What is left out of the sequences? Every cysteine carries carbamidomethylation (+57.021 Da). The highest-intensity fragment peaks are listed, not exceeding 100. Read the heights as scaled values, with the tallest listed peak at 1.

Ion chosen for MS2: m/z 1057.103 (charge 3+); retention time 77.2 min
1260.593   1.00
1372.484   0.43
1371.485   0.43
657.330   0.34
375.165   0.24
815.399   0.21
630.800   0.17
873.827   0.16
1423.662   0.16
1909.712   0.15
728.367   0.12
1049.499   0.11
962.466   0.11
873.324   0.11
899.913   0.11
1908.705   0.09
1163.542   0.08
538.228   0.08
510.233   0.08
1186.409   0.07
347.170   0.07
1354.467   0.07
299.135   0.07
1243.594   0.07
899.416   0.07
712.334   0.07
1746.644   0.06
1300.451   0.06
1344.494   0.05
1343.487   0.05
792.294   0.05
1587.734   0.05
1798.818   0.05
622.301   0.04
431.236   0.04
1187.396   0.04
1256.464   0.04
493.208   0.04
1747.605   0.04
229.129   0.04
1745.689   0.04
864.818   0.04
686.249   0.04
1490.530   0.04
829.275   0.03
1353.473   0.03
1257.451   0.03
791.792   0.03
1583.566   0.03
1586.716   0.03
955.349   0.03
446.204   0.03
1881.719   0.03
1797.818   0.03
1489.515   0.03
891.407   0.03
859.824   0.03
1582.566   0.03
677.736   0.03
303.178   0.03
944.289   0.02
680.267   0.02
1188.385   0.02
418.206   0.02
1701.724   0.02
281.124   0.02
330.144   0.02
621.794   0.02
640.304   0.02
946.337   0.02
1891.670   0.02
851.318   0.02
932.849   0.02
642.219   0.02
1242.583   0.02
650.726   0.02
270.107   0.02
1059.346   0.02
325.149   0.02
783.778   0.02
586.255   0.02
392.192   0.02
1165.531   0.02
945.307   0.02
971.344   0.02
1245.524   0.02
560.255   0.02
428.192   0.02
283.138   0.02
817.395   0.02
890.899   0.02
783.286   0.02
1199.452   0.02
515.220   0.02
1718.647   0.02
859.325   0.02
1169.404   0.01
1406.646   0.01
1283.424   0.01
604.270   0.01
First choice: DGPMCMHDNQGGAPNYYPNSFSAPEQQR at M+1 (confidence 85%)
Modifications: only the fixed ones
Elemental formula: C132H190N40O46S3
Matched intensity: 82%
Cleavages seen: 16 of 27
Source protein: Catalase (Cat, G3GYY6)
Organism: Cricetulus griseus
Observed mass: 3168.287 Da (M+1 peak)
Peak annotations:
* 270.11 = b3+
* 281.12 = internal PNS-H2O
* 283.14 = internal APN
* 299.14 = internal PNS
* 303.18 = y2+
* 375.17 = internal PNY
* 431.24 = y3+
* 446.20 = internal APNY
* 538.23 = internal PNYY
* 604.27 = internal PNSFSA
* 621.79 = y11-H2O++
* 622.30 = y11-H2O++ 13C
* 630.80 = y11++
* 640.30 = y5-NH3+
* 642.22 = b12-NH3++
* 650.73 = b12++
* 657.33 = y5+
* 677.74 = b13-NH3++
* 686.25 = b13++
* 712.33 = y12++
* 728.37 = y6+
* 783.29 = b15-NH3++
* 791.79 = b15++
* 792.29 = b15++ 13C
* 815.40 = y7+
* 829.28 = b7+
* 864.82 = b16-NH3++
* 873.32 = b16++
* 873.83 = b16++ 13C
* 890.90 = y15-NH3++
* 891.41 = y15-NH3++ 13C
* 899.42 = y15++
* 899.91 = y15++ 13C
* 946.34 = b17-NH3++
* 962.47 = y8+
* 1049.50 = y9+
* 1163.54 = y10+
* 1186.41 = b10+
* 1242.58 = y11-H2O+
* 1243.59 = y11-H2O+ 13C
* 1260.59 = y11+
* 1283.42 = b12-NH3+
* 1300.45 = b12+
* 1343.49 = a13+
* 1344.49 = a13+ 13C
* 1353.47 = b13-H2O+
* 1354.47 = b13-NH3+
* 1371.49 = b13+
* 1372.48 = b13+ 13C
* 1423.66 = y12+
* 1582.57 = b15+
* 1583.57 = b15+ 13C
* 1586.72 = y13+
* 1797.82 = y15+
* 1798.82 = y15+ 13C
* 1891.67 = b17-NH3+
* 1908.71 = b17+
* 1909.71 = b17+ 13C

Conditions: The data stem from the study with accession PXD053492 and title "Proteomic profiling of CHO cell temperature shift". The biological source of the sample is Cricetulus griseus. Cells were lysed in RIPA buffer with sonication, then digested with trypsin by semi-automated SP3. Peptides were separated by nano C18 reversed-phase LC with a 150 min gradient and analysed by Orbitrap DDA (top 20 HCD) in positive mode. The sample: strain: CHO-K1 (monoclonal antibody producing); material: cells; medium: SFM-II; treatment: 37 °C (no shift). enzyme=trypsin. The fragmentation method was HCD, and the measurements were made on Orbitrap Eclipse.